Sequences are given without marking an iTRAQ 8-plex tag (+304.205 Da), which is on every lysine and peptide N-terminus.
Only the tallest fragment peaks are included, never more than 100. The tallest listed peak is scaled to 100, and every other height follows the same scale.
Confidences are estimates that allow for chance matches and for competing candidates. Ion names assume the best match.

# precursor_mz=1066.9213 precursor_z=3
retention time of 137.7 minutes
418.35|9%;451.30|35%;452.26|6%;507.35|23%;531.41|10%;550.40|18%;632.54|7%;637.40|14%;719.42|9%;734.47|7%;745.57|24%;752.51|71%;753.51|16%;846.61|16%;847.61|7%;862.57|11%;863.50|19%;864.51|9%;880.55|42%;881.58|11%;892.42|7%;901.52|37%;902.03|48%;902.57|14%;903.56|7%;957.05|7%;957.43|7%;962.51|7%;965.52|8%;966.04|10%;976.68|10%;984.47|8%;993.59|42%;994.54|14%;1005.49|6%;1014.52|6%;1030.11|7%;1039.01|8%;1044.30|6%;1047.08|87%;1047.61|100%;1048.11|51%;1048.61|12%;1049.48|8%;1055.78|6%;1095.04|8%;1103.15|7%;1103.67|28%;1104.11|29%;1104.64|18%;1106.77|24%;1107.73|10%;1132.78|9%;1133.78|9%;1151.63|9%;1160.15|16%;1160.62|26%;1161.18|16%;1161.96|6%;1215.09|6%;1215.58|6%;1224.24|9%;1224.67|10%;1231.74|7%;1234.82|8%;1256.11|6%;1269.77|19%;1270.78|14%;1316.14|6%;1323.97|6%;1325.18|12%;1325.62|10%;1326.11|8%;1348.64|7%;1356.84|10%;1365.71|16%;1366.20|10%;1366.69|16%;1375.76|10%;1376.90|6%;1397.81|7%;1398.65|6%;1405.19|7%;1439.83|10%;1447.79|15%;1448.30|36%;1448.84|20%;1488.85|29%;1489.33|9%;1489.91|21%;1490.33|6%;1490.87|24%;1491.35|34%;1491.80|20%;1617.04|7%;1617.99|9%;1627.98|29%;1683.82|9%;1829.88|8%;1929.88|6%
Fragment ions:
m/z 1047.08: b16²⁺
m/z 752.51: y4
m/z 880.55: y5
m/z 993.59: y6
m/z 901.52: b14²⁺
m/z 451.30: y1
m/z 1488.85: b11
m/z 1103.67: b17²⁺
m/z 1160.62: b18²⁺
m/z 745.57: b4
m/z 1106.77: y7
m/z 863.50: y5-NH3
m/z 1269.77: y8
m/z 550.40: y2
m/z 846.61: b5
m/z 753.51: y4 M+1
m/z 637.40: y3
m/z 1270.78: y8 M+1
m/z 994.54: y6 M+1
m/z 1325.18: b21²⁺
m/z 862.57: y5-H2O
m/z 881.58: y5 M+1
m/z 1224.67: b19²⁺
m/z 531.41: b2
m/z 976.68: y14²⁺ or a7
m/z 1375.76: b10
m/z 1107.73: y7 M+1
m/z 1132.78: b8
m/z 418.35: b1
m/z 864.51: y5-NH3 M+1
m/z 965.52: b15²⁺
m/z 734.47: y4-H2O
m/z 632.54: b3
m/z 1617.04: b12
m/z 1397.81: y9
m/z 847.61: b5 M+1
m/z 1376.90: b10 M+1
m/z 1316.14: b21-H2O²⁺
m/z 452.26: y1 M+1
m/z 1398.65: y9 M+1
Sequence: IITITGTQDQIQNAQYLLQN(+0.98)SVK
Match probability: 95%
Formula: C127[13C]14H236N36[15N]2O45 | Cleavages seen: 18 of 22 | Order taken from the database: G6-Q8, D9-Q10, N13-A14

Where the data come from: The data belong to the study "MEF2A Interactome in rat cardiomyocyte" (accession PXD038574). Organism(s): Rattus norvegicus. Sample conditions: strain: Sprague Dawley; material: primary neonatal cardiomyocytes; treatment: anti-Flag immunoprecipitation; medium: DMEM/F12 with 10% fetal bovine serum; mixed conditions: 3 Flag-MEF2A transfected and 3 non-transfected control IPs. The proteins underwent trypsin digestion. The mass spectrometer used was Orbitrap Fusion, with CID as the fragmentation method. Fragment m/z values are accurate only to about 0.5.